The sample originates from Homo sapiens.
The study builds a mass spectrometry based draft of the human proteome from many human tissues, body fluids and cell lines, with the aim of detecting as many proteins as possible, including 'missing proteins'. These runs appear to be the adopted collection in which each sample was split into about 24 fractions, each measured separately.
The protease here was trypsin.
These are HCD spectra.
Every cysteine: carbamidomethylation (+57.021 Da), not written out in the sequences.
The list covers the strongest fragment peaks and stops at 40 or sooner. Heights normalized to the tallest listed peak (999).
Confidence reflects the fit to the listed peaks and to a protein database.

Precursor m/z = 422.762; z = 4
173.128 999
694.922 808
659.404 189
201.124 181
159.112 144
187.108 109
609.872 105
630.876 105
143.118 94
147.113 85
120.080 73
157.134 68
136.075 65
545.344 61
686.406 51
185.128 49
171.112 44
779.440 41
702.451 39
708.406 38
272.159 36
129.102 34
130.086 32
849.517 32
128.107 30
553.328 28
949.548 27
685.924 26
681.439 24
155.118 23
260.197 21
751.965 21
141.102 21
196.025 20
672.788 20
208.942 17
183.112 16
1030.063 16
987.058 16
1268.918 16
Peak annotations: 147.113 (y1 +K) | 545.344 (y4 +LRE) | 708.406 (y5 +Y) | 779.440 (y6 +A) | 949.548 (y8 +GL) | 553.328 (y9^2+ +R) | 609.872 (y10^2+ +L) | 659.404 (y11^2+ +V) | 694.922 (y12^2+ +A) | 187.108 (b2 +VS) | 129.102 (y1-H2O) | 130.086 (y1-NH3) | 685.924 (y12-H2O^2+) | 686.406 (y12-NH3^2+) | 159.112 (a2) | 143.118 (int(AV-CO)) | 157.134 (int(IA-CO)) | 171.112 (int(AV)) | 173.128 (int(SI-CO)) | 183.112 (int(SI-H2O)) | 185.128 (int(IA)) | 201.124 (int(SI)) | 272.159 (int(SIA)) | 136.075 (imm. Y)
Peptide call: VSIAVLRGLAYLREK
Conf.: 0.99
Chemical formula: C77H134N22O20 | Theoretical neutral mass: 1687.0145 Da | Explained intensity: 87% | Protein: Dual specificity mitogen-activated protein kinase kinase 2 (MAP2K2, P36507) | Protein positions: 173-187 | Residues whose order the peaks leave open: V1-S2, G8-L9, L12-E14